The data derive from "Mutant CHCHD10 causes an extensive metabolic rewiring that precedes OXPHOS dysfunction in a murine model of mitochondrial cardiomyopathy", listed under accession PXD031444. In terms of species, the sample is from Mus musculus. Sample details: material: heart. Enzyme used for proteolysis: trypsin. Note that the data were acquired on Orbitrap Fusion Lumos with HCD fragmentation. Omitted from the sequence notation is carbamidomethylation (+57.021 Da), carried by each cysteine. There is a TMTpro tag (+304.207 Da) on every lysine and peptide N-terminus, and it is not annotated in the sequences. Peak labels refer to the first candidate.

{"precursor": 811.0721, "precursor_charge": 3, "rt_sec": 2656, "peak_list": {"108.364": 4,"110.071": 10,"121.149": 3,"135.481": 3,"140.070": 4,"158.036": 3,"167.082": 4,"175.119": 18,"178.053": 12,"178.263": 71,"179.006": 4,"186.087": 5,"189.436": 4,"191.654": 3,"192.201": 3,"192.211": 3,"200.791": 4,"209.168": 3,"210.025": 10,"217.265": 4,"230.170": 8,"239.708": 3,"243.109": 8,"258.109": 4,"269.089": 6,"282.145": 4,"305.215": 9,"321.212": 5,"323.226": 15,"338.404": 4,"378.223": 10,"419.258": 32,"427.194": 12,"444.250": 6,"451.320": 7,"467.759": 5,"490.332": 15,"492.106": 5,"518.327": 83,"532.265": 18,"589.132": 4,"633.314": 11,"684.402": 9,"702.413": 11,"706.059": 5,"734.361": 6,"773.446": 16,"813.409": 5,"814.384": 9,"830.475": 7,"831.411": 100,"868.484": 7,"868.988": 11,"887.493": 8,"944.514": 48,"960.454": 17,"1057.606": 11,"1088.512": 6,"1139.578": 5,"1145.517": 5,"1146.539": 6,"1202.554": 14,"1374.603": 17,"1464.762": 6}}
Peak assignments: y1 = 175.119 | y4 = 532.265 | y5 = 633.314 | y6 = 734.361 | y7 = 831.411 | y8 = 960.454 | y9 = 1088.512 | y11 = 1202.554 | y13 = 1374.603 | b1 = 419.258 | b2 = 518.327 | b4 = 702.413 | b5 = 773.446 | b6 = 830.475 | b7 = 887.493 | b8 = 944.514 | b9 = 1057.606 | y7-H2O = 813.409 | y7-NH3 = 814.384 | b4-H2O = 684.402 | a2 = 490.332 | GQ internal = 186.087 | GGQ internal = 243.109 | QE internal = 258.109 | PSAGGG internal = 427.194 | intact tag = 305.215
Leading candidate: NVPSAGGGIGDGGQEPTTGNWR
Assignment confidence: 0.99
Mods: only the fixed ones | Chemical formula: C96[13C]7H160N30[15N]2O36 | Calculated mass: 2430.1849 Da | Precursor error: +4.0 ppm | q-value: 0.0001 | Protein: Dynamin-1-like protein (Dnm1l, Q8K1M6) | Order not fixed by the main ion series: P3-S4, G10-D11, G19-W21